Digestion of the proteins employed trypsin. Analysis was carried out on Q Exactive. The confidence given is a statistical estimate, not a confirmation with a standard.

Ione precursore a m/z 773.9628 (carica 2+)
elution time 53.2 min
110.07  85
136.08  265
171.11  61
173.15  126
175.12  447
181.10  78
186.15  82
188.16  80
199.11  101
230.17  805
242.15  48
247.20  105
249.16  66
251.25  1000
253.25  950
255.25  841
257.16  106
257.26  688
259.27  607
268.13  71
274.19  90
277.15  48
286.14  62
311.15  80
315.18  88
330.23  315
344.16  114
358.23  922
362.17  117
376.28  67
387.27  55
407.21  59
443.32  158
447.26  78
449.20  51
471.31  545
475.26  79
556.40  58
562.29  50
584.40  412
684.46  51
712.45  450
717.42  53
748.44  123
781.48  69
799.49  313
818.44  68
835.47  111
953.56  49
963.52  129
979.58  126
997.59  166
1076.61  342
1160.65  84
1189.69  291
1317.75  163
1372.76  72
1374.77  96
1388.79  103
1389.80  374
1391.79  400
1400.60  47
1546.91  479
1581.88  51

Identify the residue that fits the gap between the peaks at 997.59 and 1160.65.
The spacing comes out at 163.06. That corresponds to tyrosine (Y), residue mass 163.06.

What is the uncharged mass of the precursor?
The neutral mass is 1545.911 Da, from (m/z − 1.00728) × 2.

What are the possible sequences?
- (tmt)-QIIQSPTYIVR 99%

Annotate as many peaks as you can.
ion	m/z
b(1)	358.23
intact tag	230.17
b(2)	471.31
precursor	1546.91
b(4)	712.45
y(1)	175.12
b(3)	584.40
y(9)	1076.61
a(1)	330.23
b(5)	799.49
y(10)	1189.69
imm. Y	136.08
b(7)	997.59
a(2)	443.32
y(8)	963.52
b(7)-H2O	979.58
y(6)	748.44
internal PTY	362.17
internal PTY-H2O	344.16
y(7)	835.47
y(2)-NH3	257.16
y(2)	274.19
b(8)	1160.65
internal PTYI	475.26
internal SPT-H2O	268.13
b(5)-H2O	781.48
y(7)-NH3	818.44
internal SPT	286.14
a(3)	556.40
y(3)	387.27
a(4)	684.46
internal SPTY	449.20